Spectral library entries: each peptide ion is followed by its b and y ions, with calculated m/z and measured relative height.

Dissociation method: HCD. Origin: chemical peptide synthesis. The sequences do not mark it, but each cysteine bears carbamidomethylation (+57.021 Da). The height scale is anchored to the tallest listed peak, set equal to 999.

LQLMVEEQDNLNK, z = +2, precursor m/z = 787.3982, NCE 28
147.113	150	y1
242.150	999	b2
261.156	110	y2
355.234	539	b3
486.274	100	b4
488.283	100	y4
603.310	110	y5
731.368	110	y6
860.411	190	y7
989.453	519	y8
1088.522	519	y9
1219.562	330	y10
1332.646	519	y11

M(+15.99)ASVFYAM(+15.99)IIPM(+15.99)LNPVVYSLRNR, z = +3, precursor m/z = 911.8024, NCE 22
219.080	240	b2
306.112	70	b3
404.725	40	y6++
405.180	150	b4
552.249	160	b5
552.320	40	y9++
715.312	100	b6
786.349	70	b7
787.927	999	y13++
844.469	350	y14++
901.011	220	y15++
933.384	60	b8
974.529	300	y16++
1010.048	599	y17++
1046.469	110	b9
1091.579	559	y18++
1159.553	190	b10
1165.113	779	y19++
1214.648	240	y20++
1258.164	240	y21++
1293.682	20	y22++

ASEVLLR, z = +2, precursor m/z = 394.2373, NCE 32
159.076	280	b2
175.119	549	y1
288.119	70	b3
288.203	320	y2
387.187	20	b4
401.287	739	y3
500.355	999	y4
629.398	789	y5
716.430	370	y6

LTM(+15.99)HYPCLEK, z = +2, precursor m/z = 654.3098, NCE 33
147.113	310	y1
215.139	100	b2
276.155	140	y2
362.174	20	b3
389.239	100	y3
473.726	330	y7++
499.233	100	b4
547.244	240	y8++
549.270	80	y4
597.768	220	y9++
646.323	999	y5
662.297	250	b5
809.386	509	y6
919.380	80	b7
946.445	340	y7
1032.464	60	b8
1093.480	90	y8
1161.507	40	b9

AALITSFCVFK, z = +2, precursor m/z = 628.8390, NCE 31
143.081	130	b2
147.113	50	y1
256.166	579	b3
294.181	100	y2
369.250	50	b4
393.250	70	y3
444.718	20	y7++
470.297	30	b5
553.280	120	y4
700.349	220	y5
787.381	370	y6
888.428	999	y7
1001.512	430	y8
1114.597	90	y9

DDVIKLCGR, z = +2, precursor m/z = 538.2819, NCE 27
175.119	20	y1
231.061	170	b2
232.140	50	y2
317.179	170	y5++
330.130	729	b3
373.721	280	y6++
392.171	250	y3
423.255	440	y7++
443.214	130	b4
480.768	310	y8++
505.255	649	y4
571.309	20	b5
633.350	999	y5
684.393	70	b6
746.434	549	y6
844.423	10	b7
845.503	50	y7

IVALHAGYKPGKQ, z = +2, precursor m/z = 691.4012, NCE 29
147.076	200	y1
213.160	360	b2
275.171	90	y2
284.197	889	b3
332.193	50	y3
397.281	130	b4
429.246	999	y4
493.264	899	y9++
534.340	440	b5
549.806	340	y10++
557.341	130	y5
585.325	729	y11++
605.377	450	b6
618.367	879	b12++
634.859	260	y12++
662.398	110	b7
720.404	90	y6
777.425	659	y7
825.462	170	b8
848.462	919	y8
953.557	320	b9
985.521	809	y9
1098.605	110	y10
1169.643	230	y11
1235.726	50	b12

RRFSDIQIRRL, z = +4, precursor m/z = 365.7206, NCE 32
132.102	280	y1
157.108	60	b2++
274.159	40	b4++
288.203	90	y2
305.191	40	y7+++
331.672	999	b5++
343.227	290	y5++
388.214	150	b6++
391.560	50	b9+++
399.769	470	y6++
435.258	40	y10+++
452.243	120	b7++
457.283	250	y7++
500.799	180	y8++
574.333	110	y9++

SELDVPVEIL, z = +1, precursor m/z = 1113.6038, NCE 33
132.102	180	y1
217.082	799	b2
245.186	80	y2
330.166	270	b3
374.229	130	y3
445.193	999	b4
473.297	30	y4
544.261	220	b5
570.350	859	y5
641.314	160	b6
669.418	30	y6
740.383	30	b7
869.425	40	b8